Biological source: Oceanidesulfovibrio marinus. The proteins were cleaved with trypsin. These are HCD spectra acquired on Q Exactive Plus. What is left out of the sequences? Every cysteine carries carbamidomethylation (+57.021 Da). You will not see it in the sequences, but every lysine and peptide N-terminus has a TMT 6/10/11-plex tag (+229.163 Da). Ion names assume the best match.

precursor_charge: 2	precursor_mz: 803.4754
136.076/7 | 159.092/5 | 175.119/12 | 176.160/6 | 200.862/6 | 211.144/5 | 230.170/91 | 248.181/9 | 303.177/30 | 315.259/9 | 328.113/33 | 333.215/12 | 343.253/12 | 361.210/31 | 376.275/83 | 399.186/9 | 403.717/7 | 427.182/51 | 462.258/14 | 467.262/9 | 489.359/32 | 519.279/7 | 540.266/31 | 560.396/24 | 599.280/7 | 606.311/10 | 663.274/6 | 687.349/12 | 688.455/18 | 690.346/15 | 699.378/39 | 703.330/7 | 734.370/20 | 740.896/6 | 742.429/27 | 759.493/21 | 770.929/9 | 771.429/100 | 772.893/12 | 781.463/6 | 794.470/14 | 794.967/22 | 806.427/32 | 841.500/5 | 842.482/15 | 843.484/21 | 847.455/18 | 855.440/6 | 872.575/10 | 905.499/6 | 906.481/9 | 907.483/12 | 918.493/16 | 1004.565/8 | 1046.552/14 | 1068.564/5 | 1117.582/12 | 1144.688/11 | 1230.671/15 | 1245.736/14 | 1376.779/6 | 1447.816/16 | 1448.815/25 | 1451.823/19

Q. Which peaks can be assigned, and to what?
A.
mz,ion
376.275,y1+
489.359,y2+
560.396,y3+
688.455,y4+
759.493,y5+
872.575,y6+
1144.688,y9+
1245.736,y10+
361.210,b1+
462.258,b2+
519.279,b3+
606.311,b4+
734.370,b5+
847.455,b6+
918.493,b7+
1046.552,b8+
1117.582,b9+
1230.671,b10+
333.215,a1+
794.470,precursor-H2O++
230.170,whole tag
794.967,precursor-H2O++ iso1

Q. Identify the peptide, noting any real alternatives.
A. MTGSQLAQALK
Confidence: 99%
Runners-up: none in contention

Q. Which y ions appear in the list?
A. y1, y2, y3, y4, y5, y6, y9 and y10.

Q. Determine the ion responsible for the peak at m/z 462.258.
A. Peak at m/z 462.258, assigned b2+: the first 2 residues (MT), charge 1+.